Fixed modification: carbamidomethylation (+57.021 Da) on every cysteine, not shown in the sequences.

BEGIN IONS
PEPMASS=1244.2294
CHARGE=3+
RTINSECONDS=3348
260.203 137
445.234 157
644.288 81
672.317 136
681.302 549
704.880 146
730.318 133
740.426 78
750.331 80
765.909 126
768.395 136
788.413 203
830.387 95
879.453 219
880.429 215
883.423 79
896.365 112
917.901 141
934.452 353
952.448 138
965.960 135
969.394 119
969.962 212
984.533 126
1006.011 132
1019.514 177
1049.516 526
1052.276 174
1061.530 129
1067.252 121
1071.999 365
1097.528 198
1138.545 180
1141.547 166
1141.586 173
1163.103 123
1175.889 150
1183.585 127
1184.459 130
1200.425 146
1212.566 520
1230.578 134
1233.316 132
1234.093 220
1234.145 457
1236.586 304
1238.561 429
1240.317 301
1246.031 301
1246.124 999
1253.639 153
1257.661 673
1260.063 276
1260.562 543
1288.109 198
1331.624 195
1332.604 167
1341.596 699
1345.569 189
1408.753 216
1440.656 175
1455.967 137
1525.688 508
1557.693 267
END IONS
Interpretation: TLTEGDNDSVMEASSPNEDKVEAVYPTGIPDYMR
Certainty: 60%
Alternatives: something unlisted 40%
Peak assignments:
y5 681.302
y8 952.448
y9 1049.516
y10 1212.566
y19++ 1097.528
y28++ 1557.693
b4 445.234
b24++ 1260.063
b25++ 1341.596
b27++ 1440.656
b29++ 1525.688
y8-H2O 934.452
b13-H2O 1345.569
b25-H2O++ 1332.604
precursor-NH3+++ 1238.561
b24++ isotope 1260.562

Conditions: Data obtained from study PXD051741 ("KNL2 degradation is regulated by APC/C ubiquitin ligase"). Organism of origin: Arabidopsis thaliana. Sample details: extract: IgG bead affinity purification, in-gel tryptic digest. Protease: trypsin. The mass spectrometer was maXis.